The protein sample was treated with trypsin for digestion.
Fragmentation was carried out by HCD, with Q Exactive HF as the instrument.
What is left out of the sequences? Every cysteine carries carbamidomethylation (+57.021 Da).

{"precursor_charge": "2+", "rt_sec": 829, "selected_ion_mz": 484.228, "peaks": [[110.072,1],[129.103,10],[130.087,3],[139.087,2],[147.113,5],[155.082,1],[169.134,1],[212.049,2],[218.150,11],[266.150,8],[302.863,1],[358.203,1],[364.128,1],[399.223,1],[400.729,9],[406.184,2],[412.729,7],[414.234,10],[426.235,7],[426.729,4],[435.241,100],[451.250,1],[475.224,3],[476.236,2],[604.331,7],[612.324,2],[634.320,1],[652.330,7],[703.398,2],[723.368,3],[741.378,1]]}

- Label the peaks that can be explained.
  147.113 is y1, 218.150 is y2, 476.236 is y4, 604.331 is y5, 703.398 is y6, 400.729 is y7 2+, 364.128 is b3, 129.103 is y1-H2O, 130.087 is y1-NH3, 266.150 is b3-H3PO4, 652.330 is b6-H3PO4, 723.368 is b7-H3PO4, 435.241 is precursor-H3PO4 2+, 475.224 is precursor-H2O 2+

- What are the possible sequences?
  S(+79.97)PVKEEAK
How sure: 98%

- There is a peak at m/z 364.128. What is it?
  The m/z 364.128 peak is b3, meaning the first 3 residues (SPV), charge 1+.

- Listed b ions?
  b3.